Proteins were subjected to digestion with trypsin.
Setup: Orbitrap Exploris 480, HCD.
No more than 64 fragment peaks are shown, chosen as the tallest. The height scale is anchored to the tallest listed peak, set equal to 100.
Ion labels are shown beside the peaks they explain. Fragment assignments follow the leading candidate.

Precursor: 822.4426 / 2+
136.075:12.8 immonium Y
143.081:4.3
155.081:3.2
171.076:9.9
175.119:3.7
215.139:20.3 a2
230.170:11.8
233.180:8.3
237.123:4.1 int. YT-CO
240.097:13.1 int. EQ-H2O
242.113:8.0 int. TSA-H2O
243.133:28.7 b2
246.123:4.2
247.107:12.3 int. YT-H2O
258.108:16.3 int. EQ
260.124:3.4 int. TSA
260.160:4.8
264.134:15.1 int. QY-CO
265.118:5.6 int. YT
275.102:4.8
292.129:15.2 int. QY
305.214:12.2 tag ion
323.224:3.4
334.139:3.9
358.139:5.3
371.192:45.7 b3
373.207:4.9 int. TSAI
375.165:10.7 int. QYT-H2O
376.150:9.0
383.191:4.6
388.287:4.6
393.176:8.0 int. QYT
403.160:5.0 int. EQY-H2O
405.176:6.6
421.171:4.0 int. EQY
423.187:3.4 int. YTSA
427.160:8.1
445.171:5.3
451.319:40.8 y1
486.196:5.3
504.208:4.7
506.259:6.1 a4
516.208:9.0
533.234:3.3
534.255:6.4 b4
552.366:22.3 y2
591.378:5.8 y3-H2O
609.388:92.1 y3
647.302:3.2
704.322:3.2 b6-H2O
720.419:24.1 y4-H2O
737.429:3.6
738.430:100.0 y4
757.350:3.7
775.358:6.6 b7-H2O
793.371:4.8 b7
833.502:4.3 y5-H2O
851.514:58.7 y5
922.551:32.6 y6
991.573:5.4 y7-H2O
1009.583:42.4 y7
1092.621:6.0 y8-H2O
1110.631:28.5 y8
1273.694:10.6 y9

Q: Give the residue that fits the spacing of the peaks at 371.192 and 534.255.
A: That is a gap of 163.063, so it matches tyrosine (Y) (residue mass 163.063).

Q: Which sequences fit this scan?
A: LEQYTSAIEGTK[TMTpro] (secure, 99%)